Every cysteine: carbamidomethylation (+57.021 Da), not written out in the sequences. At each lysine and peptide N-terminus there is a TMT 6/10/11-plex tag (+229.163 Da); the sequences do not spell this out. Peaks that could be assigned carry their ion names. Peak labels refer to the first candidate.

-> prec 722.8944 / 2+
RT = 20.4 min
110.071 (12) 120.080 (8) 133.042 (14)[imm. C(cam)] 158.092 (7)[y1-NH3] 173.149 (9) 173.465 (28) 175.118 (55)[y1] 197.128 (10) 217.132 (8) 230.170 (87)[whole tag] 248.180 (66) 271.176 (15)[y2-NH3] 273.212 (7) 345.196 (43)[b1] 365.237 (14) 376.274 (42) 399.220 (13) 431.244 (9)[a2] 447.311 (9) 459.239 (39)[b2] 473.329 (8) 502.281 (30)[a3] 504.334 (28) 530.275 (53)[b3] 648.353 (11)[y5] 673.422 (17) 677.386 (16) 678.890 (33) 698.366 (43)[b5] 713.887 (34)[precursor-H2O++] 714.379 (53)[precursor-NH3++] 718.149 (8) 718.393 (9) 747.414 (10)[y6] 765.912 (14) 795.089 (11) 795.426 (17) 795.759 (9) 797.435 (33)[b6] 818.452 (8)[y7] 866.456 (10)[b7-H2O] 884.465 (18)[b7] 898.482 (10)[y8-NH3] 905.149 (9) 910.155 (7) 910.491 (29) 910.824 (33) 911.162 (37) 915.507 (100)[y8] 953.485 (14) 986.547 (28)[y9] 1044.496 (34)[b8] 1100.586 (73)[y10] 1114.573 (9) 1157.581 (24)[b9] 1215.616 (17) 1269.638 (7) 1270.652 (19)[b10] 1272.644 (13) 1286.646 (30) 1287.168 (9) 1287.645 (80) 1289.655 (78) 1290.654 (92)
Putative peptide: DNAPAVSCILR
Match probability: 99%
PTMs: only the fixed ones
Elemental formula: C58[13C]4H106N17[15N]O19S
Calculated monoisotopic mass: 1443.7707 Da
Matched intensity: 50%
Bond coverage: 10 of 10
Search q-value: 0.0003
Neutral mass: 1443.774 Da

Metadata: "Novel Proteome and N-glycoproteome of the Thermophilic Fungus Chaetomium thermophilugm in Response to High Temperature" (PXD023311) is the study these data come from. This sample is of Thermochaetoides thermophila origin. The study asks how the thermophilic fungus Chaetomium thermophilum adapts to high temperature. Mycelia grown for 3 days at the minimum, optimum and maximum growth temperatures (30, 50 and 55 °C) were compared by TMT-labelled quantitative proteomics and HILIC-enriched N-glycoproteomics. The digestion used trypsin. For these measurements the instrument was Q Exactive Plus and fragmentation was done by HCD.